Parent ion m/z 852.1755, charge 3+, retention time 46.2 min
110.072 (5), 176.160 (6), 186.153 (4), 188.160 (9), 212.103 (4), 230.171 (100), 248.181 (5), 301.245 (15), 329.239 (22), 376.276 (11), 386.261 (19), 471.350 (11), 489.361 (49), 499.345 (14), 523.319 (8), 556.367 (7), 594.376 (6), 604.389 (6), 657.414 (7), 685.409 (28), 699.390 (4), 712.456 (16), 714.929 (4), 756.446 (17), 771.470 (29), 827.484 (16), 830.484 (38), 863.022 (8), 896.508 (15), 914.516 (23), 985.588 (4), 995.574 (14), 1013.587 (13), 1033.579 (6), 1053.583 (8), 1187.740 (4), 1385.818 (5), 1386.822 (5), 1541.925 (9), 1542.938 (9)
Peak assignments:
489.361 → y2+
604.389 → y3+
830.484 → y5+
1187.740 → y6+
594.376 → y6++
1541.925 → y10+
771.470 → y10++
329.239 → b1+
386.261 → b2+
499.345 → b3+
556.367 → b4+
685.409 → b5+
756.446 → b6+
827.484 → b7+
914.516 → b8+
1013.587 → b9+
863.022 → b14++
1033.579 → b17++
896.508 → b8-H2O+
995.574 → b9-H2O+
301.245 → a1+
471.350 → a3+
657.414 → a5+
985.588 → a9+
699.390 → internal K[TMT6plex]PED
712.456 → internal PGTVK[TMT6plex]
230.171 → cleaved tag
1542.938 → y10+ 13C
Sequences that fit:
- [TMT6plex]-VGLGEAASVPGTVK[TMT6plex]PEDK[TMT6plex]L - confident
Formula: C106[13C]12H199N24[15N]3O34; Error: +2.4 ppm; Backbone bonds with an ion: 13 of 18; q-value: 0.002; Organism: Mus musculus; Observed mass: 2553.505 Da

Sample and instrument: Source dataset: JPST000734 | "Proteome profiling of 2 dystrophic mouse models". Species: Mus musculus. The sample: strain: C57BL/6 background; material: tibialis anterior muscle; health: mixed: healthy and Duchenne muscular dystrophy models; time: 80 weeks of age; multiplexed genotypes: wild type, mdx, mdx52 (3 mice each); fraction: IEF fraction 61. Cleaved with trypsin. Run on Q Exactive, fragmented with HCD.